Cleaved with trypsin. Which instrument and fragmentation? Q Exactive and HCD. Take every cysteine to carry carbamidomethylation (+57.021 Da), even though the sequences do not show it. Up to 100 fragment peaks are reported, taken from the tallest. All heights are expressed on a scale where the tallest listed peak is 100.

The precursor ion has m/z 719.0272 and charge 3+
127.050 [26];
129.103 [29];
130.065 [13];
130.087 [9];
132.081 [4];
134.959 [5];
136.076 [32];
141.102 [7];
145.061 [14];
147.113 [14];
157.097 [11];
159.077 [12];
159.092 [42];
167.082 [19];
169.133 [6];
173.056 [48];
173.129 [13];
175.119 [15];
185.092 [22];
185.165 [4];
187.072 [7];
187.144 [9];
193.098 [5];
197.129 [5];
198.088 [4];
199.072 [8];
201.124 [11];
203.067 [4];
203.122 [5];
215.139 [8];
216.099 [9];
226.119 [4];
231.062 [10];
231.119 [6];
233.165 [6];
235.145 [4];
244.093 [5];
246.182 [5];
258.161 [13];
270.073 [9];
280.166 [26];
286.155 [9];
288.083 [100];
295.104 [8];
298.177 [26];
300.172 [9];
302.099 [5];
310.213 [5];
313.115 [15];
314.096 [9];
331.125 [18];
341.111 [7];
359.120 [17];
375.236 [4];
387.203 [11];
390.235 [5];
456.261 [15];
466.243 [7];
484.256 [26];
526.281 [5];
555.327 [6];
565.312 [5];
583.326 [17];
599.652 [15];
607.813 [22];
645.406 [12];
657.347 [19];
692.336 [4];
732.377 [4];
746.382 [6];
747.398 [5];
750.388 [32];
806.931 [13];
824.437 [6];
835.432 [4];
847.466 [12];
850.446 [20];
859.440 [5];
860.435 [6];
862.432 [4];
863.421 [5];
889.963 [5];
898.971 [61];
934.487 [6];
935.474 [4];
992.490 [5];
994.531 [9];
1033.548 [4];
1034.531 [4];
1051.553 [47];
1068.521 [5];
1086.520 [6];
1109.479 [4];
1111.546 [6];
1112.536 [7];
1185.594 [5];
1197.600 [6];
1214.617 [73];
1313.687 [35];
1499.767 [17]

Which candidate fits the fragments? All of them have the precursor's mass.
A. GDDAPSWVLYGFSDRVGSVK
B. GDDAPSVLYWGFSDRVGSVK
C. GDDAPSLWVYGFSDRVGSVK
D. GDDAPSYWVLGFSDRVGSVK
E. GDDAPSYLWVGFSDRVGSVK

Answer: C

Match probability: 99%
What each peak is: y1 at 147.11, y2 at 246.18, y4 at 390.24, y6 at 645.41, y8 at 847.47, y9 at 994.53, y10 at 1051.55, y10 2+ at 526.28, y11 at 1214.62, y11 2+ at 607.81, y12 at 1313.69, y12 2+ at 657.35, y13 at 1499.77, y13 2+ at 750.39, y14 2+ at 806.93, y15 2+ at 850.45, y16 2+ at 898.97, y17 2+ at 934.49, b2 at 173.06, b3 at 288.08, b4 at 359.12, y1-H2O at 129.10, y1-NH3 at 130.09, y10-H2O at 1033.55, y10-NH3 at 1034.53, y11-NH3 at 1197.60, y16-H2O 2+ at 889.96, b3-H2O at 270.07, b4-H2O at 341.11, a2 at 145.06, a4 at 331.13, int VG at 157.10, int DA-CO at 159.08, int PS-H2O at 167.08, int SL-CO at 173.13, int PS at 185.09, int DA at 187.07, int SL at 201.12, int SD at 203.07, int DD at 231.06, int WV-CO at 258.16, int PSL-H2O at 280.17, int WV at 286.16, int PSL at 298.18, int LW at 300.17, int DDA at 302.10, int SLW at 387.20, int PSLW at 484.26, int PSLWV at 583.33, imm(Y) at 136.08, imm(W) at 159.09